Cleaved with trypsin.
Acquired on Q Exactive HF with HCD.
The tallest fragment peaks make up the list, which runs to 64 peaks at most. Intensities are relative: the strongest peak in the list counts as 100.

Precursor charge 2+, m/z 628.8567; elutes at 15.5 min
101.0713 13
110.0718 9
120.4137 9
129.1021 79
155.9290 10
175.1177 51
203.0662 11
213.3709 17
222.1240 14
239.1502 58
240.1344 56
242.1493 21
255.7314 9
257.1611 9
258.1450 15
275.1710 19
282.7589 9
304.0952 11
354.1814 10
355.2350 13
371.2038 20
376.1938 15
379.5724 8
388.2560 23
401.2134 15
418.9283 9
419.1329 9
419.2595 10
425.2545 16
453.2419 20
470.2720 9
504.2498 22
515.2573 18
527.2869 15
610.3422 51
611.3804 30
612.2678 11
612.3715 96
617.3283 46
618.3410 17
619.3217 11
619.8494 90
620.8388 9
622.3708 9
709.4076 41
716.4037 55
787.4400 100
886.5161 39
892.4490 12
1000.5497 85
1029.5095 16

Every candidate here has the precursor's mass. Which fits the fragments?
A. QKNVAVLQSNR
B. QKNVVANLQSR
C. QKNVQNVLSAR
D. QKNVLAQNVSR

Option A. Matched b and y ion counts: 11 for A, 8 for B, 7 for C and 7 for D.

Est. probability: 99%
Ions assigned:
101.0713,a1
175.1177,y1
239.1502,b2-H2O
240.1344,b2-NH3
242.1493,internal-LQ
257.1611,b2
354.1814,b3-NH3
371.2038,b3
376.1938,y3
453.2419,b4-NH3
470.2720,b4
504.2498,y4
617.3283,y5
619.8494,precursor-H2O 2+
622.3708,b6-H2O
716.4037,y6
787.4400,y7
886.5161,y8
1000.5497,y9